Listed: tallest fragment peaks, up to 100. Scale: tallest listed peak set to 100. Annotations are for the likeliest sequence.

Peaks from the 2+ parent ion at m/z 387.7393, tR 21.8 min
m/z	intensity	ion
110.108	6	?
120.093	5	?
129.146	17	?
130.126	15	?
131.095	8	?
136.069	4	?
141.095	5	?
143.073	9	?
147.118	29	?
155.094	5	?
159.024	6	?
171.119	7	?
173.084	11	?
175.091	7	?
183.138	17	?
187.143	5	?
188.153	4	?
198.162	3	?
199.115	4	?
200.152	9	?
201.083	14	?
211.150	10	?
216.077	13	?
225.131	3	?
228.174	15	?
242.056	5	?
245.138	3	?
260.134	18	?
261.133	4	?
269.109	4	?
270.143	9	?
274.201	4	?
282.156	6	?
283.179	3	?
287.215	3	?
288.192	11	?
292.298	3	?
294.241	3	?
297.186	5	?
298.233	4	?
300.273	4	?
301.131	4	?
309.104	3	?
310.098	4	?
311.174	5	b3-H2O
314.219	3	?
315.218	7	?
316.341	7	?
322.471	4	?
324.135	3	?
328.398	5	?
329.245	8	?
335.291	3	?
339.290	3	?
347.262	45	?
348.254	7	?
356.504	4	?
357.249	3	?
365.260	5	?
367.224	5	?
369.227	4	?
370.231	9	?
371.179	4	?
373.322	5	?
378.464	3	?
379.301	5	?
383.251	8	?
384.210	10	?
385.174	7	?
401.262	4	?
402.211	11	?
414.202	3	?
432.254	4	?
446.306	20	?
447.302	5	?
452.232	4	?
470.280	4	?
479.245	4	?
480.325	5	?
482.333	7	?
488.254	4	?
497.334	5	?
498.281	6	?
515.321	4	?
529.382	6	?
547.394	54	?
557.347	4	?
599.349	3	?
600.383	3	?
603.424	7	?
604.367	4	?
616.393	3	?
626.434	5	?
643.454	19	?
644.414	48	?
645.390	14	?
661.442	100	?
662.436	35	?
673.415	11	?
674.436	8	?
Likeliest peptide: INTVSLK [tentative, 60%]
Neutral mass: 773.464 Da

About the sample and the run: The sample: run type: standard. Fragmentation = HCD. Sample: chemically synthesised peptides.